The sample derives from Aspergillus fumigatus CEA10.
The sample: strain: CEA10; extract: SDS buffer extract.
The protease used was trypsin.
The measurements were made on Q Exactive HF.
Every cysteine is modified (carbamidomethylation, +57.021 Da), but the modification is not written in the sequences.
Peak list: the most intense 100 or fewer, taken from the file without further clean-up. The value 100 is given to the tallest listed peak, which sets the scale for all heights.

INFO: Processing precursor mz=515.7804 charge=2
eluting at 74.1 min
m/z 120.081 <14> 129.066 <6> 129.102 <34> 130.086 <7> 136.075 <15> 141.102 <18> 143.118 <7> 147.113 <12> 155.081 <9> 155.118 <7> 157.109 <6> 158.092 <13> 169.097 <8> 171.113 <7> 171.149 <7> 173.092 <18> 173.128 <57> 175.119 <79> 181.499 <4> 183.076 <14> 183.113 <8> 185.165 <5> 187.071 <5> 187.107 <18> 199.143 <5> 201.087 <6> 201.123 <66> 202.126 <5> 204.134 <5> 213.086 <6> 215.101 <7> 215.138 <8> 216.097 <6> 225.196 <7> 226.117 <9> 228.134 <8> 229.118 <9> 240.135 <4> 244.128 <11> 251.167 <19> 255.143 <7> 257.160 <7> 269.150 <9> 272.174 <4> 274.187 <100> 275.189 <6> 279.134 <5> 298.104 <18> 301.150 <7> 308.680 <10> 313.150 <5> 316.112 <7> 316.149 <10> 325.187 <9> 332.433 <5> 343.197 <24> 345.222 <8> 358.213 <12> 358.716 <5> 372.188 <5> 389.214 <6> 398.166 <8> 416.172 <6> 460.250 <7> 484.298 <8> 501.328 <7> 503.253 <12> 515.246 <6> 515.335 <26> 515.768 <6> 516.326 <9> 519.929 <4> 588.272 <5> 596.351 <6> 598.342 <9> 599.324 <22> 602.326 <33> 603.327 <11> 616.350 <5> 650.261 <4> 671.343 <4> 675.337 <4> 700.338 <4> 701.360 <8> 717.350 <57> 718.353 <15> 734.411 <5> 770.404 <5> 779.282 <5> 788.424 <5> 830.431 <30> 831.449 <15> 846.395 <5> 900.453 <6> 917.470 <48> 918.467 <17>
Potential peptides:
#1 ISIDVNDVR - 99%
Modifications: none; Monoisotopic mass: 1029.5455 Da; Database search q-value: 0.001; Protein match: tRNA-binding domain-containing protein (KXV57_007926, A0A9P8ST30); Position in protein: 152-160; Protein's organism: Aspergillus fumigatus; Measured neutral mass: 1029.546 Da
Ions assigned: y1 = 175.119, y2 = 274.187, y3 = 389.214, y4 = 503.253, y5 = 602.326, y6 = 717.350, y7 = 830.431, y8 = 917.470, b2 = 201.123, y1-H2O = 157.109, y1-NH3 = 158.092, y2-NH3 = 257.160, y3-NH3 = 372.188, b2-H2O = 183.113, a2 = 173.128, internal DV-CO = 187.107, internal DV = 215.101, internal ID = 229.118, internal SID = 316.149, b2 M+1 = 202.126, y2 M+1 = 275.189, y5 M+1 = 603.327, y6 M+1 = 718.353, y8 M+1 = 918.467